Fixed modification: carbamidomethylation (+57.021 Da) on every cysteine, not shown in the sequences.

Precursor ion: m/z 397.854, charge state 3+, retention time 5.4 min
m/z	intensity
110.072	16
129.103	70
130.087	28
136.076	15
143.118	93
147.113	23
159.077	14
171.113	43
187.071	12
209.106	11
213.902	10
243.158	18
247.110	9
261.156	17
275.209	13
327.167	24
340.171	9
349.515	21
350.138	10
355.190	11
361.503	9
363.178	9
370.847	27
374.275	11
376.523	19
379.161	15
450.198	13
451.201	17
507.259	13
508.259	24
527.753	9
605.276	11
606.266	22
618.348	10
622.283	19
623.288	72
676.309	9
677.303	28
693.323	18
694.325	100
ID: M[Oxidation]AHAM[Oxidation]DEVKK
Conf.: probable
Next best: n/a
Modified residues: oxidation on M1 and oxidation on M5
Monoisotopic mass: 1190.5424 Da
Intensity explained: 24%
Bond coverage: 4 of 9
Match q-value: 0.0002
Taxon: Danio rerio
Observed mass: 1190.540 Da
Residues whose order the peaks leave open: M1-M5, D6-E7
Peak annotations: {"y1-H2O": 129.103, "y1-NH3": 130.087, "y1": 147.113, "parent-CH4SO^3+": 376.523, "y4-H2O^2+": 243.158, "imm H": 110.072, "y2": 275.209, "y3": 374.275, "y5": 618.348, "b4-CH4SO": 363.178}

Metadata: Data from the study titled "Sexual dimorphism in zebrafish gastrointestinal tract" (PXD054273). Biological source: Danio rerio. For digestion, trypsin was used. Instrument: Q Exactive HF, HCD.